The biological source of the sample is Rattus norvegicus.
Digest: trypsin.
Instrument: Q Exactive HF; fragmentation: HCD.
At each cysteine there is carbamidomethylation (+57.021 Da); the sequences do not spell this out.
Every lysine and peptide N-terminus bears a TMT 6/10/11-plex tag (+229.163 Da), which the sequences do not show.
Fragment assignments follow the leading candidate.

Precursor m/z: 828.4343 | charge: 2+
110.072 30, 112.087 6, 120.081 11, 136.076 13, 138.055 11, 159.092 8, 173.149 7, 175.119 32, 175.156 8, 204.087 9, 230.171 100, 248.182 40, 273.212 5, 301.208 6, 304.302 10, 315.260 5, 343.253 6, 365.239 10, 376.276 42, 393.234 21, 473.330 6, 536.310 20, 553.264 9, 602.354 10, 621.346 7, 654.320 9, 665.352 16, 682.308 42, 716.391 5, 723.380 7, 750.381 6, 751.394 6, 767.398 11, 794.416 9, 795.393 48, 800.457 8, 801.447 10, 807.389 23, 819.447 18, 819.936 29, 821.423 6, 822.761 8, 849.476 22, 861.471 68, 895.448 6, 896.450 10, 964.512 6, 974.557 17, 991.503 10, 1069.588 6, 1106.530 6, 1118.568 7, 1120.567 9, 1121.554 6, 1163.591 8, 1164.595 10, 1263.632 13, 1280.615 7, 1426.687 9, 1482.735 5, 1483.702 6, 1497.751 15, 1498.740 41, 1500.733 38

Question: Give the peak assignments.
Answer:
376.28 y1
536.31 y2
665.35 y3
861.47 y5
974.56 y6
1263.63 y8
393.23 b1
553.26 b2
682.31 b3
795.39 b4
991.50 b6
1120.57 b7
365.24 a1
654.32 a3
767.40 a4
136.08 Y immonium
230.17 intact tag

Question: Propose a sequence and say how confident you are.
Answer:
1. YCELPVECK (99%)

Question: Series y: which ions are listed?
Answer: y1, y2, y3, y5, y6 and y8.

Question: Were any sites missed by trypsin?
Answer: Count: 0.

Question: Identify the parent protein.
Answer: General transcription factor IIH subunit 2 (Gtf2h2, A0JN27), residues 299 to 307.

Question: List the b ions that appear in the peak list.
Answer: b1, b2, b3, b4, b6 and b7.